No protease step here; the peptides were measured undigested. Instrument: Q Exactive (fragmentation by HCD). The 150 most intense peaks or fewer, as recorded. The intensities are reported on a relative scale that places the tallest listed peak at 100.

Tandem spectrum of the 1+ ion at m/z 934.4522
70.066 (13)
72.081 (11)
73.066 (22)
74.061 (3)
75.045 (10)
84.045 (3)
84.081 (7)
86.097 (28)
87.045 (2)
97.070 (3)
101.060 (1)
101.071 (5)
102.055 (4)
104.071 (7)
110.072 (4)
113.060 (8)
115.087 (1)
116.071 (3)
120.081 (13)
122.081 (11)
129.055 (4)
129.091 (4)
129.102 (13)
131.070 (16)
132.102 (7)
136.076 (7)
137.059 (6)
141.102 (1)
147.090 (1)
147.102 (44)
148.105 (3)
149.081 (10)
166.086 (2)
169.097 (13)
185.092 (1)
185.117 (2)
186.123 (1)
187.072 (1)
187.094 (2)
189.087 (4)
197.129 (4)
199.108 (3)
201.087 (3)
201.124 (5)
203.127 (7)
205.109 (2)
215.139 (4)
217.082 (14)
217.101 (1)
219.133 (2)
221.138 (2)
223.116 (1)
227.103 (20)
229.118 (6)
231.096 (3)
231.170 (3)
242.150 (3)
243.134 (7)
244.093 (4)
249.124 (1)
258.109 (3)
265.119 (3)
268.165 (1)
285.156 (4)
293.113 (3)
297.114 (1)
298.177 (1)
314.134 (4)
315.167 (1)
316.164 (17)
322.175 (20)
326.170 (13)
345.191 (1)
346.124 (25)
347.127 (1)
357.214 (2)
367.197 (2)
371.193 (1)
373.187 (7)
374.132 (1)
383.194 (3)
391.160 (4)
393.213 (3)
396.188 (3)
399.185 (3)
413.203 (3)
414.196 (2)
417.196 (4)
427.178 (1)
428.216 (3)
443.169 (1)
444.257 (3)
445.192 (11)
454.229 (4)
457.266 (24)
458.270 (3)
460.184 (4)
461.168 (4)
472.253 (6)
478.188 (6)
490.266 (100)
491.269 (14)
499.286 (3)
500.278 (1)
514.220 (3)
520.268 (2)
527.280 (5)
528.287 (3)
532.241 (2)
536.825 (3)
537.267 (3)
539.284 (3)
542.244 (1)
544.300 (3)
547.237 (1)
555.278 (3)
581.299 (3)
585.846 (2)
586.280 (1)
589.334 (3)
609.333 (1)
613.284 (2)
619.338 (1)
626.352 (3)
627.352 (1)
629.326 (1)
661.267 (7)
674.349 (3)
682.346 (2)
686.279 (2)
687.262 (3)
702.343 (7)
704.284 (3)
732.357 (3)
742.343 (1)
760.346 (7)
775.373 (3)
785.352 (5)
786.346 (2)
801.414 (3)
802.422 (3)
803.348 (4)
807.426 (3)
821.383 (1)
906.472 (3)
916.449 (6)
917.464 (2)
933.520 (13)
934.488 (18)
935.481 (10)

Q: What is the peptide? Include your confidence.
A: SEEVPAFGV - 0.99

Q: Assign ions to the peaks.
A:
- 70.066: imm(P)
- 72.081: imm(V)
- 84.045: imm(E-H2O)
- 102.055: imm(E)
- 120.081: imm(F)
- 189.087: a2
- 217.082: b2
- 268.165: int VPA
- 316.164: int PAF
- 322.175: y3
- 326.170: int EVP
- 346.124: b3
- 347.127: b3 M+1
- 373.187: int PAFG
- 393.213: y4
- 417.196: a4
- 427.178: b4-H2O
- 445.192: b4
- 490.266: y5
- 491.269: y5 M+1
- 542.244: b5
- 589.334: y6
- 613.284: b6
- 732.357: a7
- 742.343: b7-H2O
- 760.346: b7

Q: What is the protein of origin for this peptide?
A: ATP-dependent RNA helicase A (DHX9, Q08211), residues 77 to 85.

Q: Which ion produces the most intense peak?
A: m/z 490.266 is due to y5, that is, the last 5 residues (PAFGV), charge 1+.